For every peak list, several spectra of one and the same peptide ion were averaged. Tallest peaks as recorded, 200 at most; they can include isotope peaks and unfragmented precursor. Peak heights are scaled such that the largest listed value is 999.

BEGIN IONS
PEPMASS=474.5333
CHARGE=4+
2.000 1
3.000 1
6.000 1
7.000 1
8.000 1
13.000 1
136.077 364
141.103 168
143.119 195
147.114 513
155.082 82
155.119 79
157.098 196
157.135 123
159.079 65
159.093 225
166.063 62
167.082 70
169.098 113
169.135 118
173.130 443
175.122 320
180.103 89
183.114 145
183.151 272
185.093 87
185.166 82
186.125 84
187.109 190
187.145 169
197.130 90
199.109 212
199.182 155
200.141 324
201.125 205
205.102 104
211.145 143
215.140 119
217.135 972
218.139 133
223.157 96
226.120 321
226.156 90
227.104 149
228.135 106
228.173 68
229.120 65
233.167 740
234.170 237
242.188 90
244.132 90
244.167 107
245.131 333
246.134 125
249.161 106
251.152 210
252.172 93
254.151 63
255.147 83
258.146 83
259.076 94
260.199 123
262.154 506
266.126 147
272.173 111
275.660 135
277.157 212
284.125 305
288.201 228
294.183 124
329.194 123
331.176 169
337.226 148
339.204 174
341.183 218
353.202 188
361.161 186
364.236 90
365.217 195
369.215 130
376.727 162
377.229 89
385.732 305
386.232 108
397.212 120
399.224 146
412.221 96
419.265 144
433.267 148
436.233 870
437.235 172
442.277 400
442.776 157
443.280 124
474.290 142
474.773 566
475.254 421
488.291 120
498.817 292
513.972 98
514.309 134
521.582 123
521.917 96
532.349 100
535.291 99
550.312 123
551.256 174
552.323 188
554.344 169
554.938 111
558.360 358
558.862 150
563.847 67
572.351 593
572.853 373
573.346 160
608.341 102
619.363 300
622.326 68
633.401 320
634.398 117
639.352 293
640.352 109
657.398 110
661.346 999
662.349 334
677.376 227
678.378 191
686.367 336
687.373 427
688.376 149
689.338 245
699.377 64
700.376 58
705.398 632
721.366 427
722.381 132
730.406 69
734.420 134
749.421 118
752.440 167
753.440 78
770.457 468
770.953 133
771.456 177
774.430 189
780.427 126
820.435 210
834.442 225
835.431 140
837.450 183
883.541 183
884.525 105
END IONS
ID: NLKPEGIFLLHTIGSKK, near certain
Molecular formula: C88H147N23O23; Calculated mass: 1894.1040 Da; Cleavages seen: 12 of 16; Species: Escherichia coli; Stretches of unproven order: N1-L2, P4-E5, G14-K16
Explained peaks:
y1	147.11
y4	419.27
y5	532.35
y6	633.40
y7	770.46
y7²⁺	385.73
y8	883.54
y8²⁺	442.28
y9²⁺	498.82
y10²⁺	572.35
y12²⁺	657.40
y14³⁺	513.97
b2	228.14
b6	639.35
b7	752.44
y8-H2O²⁺	433.27
b3-NH3	339.20
b6-NH3	622.33
b7-H2O	734.42
a2	200.14
internal-IGS	258.15
internal-PEG	284.13
internal-LLH	364.24
internal-PEGI	397.21
internal-KPEG	412.22
y7²⁺ 13C	386.23
y8²⁺ 13C	442.78
y8²⁺ 13C2	443.28
y14³⁺ 13C	514.31
y10²⁺ 13C	572.85
y10²⁺ 13C2	573.35
y6 13C	634.40
b6 13C	640.35
b7 13C	753.44
y7 13C	771.46

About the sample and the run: The sample analysed here came from Escherichia coli. Fragmentation mode: HCD.